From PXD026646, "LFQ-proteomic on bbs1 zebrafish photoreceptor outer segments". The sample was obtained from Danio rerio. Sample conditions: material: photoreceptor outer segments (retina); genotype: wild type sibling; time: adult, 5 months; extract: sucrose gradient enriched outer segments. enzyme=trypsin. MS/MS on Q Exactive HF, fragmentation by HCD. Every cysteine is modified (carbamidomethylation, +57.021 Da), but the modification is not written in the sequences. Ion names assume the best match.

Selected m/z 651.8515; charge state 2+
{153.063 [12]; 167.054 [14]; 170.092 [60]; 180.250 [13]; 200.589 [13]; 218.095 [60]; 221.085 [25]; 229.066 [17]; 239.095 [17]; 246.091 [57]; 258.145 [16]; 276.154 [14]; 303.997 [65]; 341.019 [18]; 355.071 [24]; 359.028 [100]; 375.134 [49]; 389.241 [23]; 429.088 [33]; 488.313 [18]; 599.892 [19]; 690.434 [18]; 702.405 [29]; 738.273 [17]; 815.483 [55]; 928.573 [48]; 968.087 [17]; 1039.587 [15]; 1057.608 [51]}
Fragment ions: 276.154 [y2], 389.241 [y3], 488.313 [y4], 702.405 [y6], 815.483 [y7], 928.573 [y8], 1057.608 [y9], 246.091 [b2], 375.134 [b3], 258.145 [y2-H2O], 229.066 [b2-NH3], 218.095 [a2]
Best candidate: NMELLDVVIEK 99%
Calculated monoisotopic mass: 1301.6901 Da; Explained intensity: 48%; Order not shown by the fragments: N1-M2, D6-V7, E10-K11